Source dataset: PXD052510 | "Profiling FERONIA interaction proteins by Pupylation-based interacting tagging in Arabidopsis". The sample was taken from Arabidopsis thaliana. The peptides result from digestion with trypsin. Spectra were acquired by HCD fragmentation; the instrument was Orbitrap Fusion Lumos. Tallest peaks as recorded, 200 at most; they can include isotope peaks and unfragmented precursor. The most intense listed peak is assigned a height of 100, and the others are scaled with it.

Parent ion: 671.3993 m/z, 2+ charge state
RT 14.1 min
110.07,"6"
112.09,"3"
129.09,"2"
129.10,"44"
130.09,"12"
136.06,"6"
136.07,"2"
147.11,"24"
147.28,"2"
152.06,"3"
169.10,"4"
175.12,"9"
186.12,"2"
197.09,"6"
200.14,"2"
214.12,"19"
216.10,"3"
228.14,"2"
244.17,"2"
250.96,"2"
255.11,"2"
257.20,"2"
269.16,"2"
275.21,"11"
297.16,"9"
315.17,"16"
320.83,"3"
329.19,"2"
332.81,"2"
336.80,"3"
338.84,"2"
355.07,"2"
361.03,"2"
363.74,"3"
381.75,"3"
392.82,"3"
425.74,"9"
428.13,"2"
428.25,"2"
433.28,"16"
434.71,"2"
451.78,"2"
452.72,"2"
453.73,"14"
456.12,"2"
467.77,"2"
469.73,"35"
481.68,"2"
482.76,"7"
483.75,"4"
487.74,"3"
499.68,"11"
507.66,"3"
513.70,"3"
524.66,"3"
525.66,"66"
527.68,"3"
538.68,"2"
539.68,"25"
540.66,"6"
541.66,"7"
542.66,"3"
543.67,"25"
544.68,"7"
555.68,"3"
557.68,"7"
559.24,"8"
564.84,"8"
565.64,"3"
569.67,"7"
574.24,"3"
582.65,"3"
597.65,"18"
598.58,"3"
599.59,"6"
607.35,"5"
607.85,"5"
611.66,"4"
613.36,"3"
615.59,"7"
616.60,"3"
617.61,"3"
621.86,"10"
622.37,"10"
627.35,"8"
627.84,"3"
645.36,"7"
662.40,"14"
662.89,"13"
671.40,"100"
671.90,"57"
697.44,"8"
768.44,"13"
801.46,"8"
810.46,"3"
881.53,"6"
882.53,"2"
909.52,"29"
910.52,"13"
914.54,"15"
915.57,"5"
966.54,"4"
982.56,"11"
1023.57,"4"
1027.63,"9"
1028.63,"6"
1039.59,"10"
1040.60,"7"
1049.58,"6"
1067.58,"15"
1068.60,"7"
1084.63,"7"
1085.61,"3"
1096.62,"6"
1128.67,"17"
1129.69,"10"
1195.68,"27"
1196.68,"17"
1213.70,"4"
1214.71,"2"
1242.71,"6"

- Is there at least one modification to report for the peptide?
  None to report.

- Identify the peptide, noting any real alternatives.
  VNTLIRPDGTKK
ID confidence: confident, 99%
Alternative assignments: none close

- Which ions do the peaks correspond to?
  112.09 is immonium R-17, 129.10 is y1-18, 130.09 is y1-17, 147.11 is y1, 186.12 is a2, 197.09 is b2-17, 214.12 is b2, 257.20 is y2-18, 275.21 is y2, 297.16 is b3-18, 315.17 is b3, 428.25 is b4, 433.28 is y4, 564.84 is y10^2, 621.86 is y11^2, 622.37 is y11^2 isotope, 627.35 is y6-18, 645.36 is y6, 662.40 is parent-18^2, 671.40 is parent^2, 671.90 is parent^2 isotope, 697.44 is b6, 801.46 is y7, 881.53 is a8, 882.53 is a8 isotope, 909.52 is b8, 910.52 is b8 isotope, 914.54 is y8, 966.54 is b9, 1027.63 is y9, 1028.63 is y9 isotope, 1039.59 is a10, 1040.60 is a10 isotope, 1049.58 is b10-18, 1067.58 is b10, 1128.67 is y10, 1195.68 is b11, 1196.68 is b11 isotope, 1242.71 is y11

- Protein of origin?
  Large ribosomal subunit protein uL23z (RPL23AA, Q8LD46), residues 122 to 133; it is shared, with other genes numbering 4.

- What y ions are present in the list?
  y1, y2, y4, y6, y7, y8, y9, y10 and y11.

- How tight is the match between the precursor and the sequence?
  Calc. m/z 671.3961, error +4.8 ppm.

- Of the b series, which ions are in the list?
  b2, b3, b4, b6, b8, b9, b10 and b11.